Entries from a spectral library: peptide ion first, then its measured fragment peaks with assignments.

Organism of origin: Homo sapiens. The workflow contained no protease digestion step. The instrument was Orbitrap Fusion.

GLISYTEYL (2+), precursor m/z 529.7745
```text
86.097 ... 867 [imm(L/I)]
118.087 ... 71
124.040 ... 98
132.103 ... 207 [y1]
136.077 ... 344 [imm(Y)]
143.119 ... 113 [a2]
157.135 ... 298
159.093 ... 291
185.130 ... 137
188.039 ... 68
199.182 ... 121
205.066 ... 104
223.088 ... 70
227.177 ... 78
287.142 ... 85
295.168 ... 144 [y2]
304.168 ... 87
362.178 ... 149
525.261 ... 66 [y4]
563.255 ... 64
603.393 ... 95
697.262 ... 97
746.380 ... 76 [b7-H2O]
753.331 ... 67
754.333 ... 107
764.389 ... 131 [b7]
775.357 ... 88 [y6]
803.272 ... 91
831.504 ... 225
873.313 ... 169
874.310 ... 394
909.444 ... 104 [b8-H2O]
922.404 ... 139
927.456 ... 186 [b8]
940.413 ... 167
945.407 ... 273
1039.482 ... 289
1057.427 ... 511
1057.678 ... 200
1058.494 ... 999
```
Probability: 99%